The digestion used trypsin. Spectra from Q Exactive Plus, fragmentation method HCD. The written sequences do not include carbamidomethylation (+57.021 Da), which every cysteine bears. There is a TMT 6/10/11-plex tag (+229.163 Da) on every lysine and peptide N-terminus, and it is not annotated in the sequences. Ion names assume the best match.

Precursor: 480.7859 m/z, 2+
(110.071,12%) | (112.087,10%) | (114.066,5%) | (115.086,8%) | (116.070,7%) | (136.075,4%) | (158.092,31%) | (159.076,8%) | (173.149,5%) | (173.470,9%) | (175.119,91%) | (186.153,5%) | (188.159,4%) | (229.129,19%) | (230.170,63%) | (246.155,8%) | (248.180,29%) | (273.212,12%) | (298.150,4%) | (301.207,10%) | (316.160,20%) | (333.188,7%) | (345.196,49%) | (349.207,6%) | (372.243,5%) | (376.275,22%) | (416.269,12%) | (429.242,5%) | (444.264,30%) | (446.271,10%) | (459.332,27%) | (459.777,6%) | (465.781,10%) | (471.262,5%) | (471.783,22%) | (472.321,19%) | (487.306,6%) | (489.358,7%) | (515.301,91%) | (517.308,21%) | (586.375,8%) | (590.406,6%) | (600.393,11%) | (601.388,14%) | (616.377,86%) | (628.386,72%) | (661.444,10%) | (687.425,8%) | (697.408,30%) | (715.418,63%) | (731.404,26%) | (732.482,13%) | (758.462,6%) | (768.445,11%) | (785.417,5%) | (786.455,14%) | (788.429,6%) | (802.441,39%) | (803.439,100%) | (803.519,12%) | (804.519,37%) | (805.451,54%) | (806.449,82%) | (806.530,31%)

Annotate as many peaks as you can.
mz,ion
175.119,y1 +R
246.155,y2 +A
333.188,y3 +S
446.271,y4 +L
517.308,y5 +A
616.377,y6 +V
345.196,b1 +D
444.264,b2 +V
515.301,b3 +A
628.386,b4 +L
715.418,b5 +S
786.455,b6 +A
158.092,y1-NH3
229.129,y2-NH3
316.160,y3-NH3
429.242,y4-NH3
697.408,b5-H2O
768.445,b6-H2O
416.269,a2
487.306,a3
600.393,a4
687.425,a5
758.462,a6
471.783,precursor-H2O++
159.076,internal-SA
112.087,R-NH3 immonium
230.170,cleaved tag

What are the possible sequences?
  DVALSAR: high, 99%

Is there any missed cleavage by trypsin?
There are none.

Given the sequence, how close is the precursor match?
The calculated m/z equals 480.7874; accordingly, the error equals -3.2 ppm.

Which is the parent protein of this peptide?
Enoyl CoA hydratase-like protein (CTHT_0052590, G0SDQ2, Chaetomium thermophilum), residues 185 to 191.

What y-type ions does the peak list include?
y1, y2, y3, y4, y5 and y6.